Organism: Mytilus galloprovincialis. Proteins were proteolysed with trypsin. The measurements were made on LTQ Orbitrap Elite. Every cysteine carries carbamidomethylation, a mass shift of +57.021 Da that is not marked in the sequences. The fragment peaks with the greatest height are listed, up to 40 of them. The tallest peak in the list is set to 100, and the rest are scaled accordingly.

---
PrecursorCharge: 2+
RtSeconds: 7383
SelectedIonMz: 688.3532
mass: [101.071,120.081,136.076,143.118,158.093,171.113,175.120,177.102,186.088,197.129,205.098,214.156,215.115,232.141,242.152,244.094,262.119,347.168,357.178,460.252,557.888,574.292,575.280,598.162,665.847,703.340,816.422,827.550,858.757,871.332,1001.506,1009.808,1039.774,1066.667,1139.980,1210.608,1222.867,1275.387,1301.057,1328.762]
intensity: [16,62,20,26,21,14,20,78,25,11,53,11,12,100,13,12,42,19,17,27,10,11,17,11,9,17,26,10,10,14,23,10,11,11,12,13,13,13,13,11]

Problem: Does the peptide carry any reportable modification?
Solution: No modification to report.

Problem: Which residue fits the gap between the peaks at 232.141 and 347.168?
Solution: A gap of 115.027 fits aspartate (D), residue mass 115.027.

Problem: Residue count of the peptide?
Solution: 13 residues in total.

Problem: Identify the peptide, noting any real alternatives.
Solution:
1. GFGLGQIQDIDGR | 99%

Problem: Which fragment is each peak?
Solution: 101.071: imm Q, 120.081: imm F, 143.118: int. GL-CO, 158.093: y1-NH3, 171.113: int. GL, 175.120: y1, 177.102: a2, 186.088: int. GQ, 205.098: b2, 214.156: int. QI-CO, 215.115: y2-NH3, 232.141: y2, 242.152: int. QI, 244.094: int. QD, 262.119: b3, 347.168: y3, 357.178: int. IQD, 460.252: y4, 575.280: y5, 703.340: y6, 816.422: y7, 1001.506: y9

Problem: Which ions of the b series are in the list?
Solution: b2 and b3.

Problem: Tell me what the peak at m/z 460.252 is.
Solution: The peak at m/z 460.252 comes from y4, that is, the last 4 residues (IDGR), charge 1+.